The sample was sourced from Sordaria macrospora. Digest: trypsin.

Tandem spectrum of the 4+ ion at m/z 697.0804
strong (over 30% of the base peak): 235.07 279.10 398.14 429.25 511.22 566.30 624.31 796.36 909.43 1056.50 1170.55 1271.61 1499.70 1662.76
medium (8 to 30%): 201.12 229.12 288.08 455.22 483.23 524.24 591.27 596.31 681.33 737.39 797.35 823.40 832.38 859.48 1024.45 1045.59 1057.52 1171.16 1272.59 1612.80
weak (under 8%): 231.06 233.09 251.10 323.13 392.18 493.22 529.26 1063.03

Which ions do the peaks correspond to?
m/z 429.25: y5
m/z 566.30: y6 +H
m/z 681.33: y7 +D
m/z 796.36: y8 +D
m/z 909.43: y9 +L
m/z 455.22: y9²⁺
m/z 1056.50: y10 +F
m/z 1170.55: y11 +N
m/z 1271.61: y12 +T
m/z 1499.70: y14 +DI
m/z 1662.76: y15 +Y
m/z 235.07: b2 +SM[Oxidation]
m/z 398.14: b3 +Y
m/z 511.22: b4 +I
m/z 624.31: b5 +I
m/z 737.39: b6 +I
m/z 1024.45: b9 +DDG
m/z 201.12: y2-NH3
m/z 493.22: b4-H2O
m/z 483.23: a4
m/z 596.31: a5
m/z 229.12: internal-ID
m/z 231.06: internal-DD
m/z 251.10: internal-YD-CO
m/z 279.10: internal-YD
m/z 288.08: internal-DDG

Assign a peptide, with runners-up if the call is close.
- SM[Oxidation]YIIIDDGVYDITNFLDDHPGGAK - 99%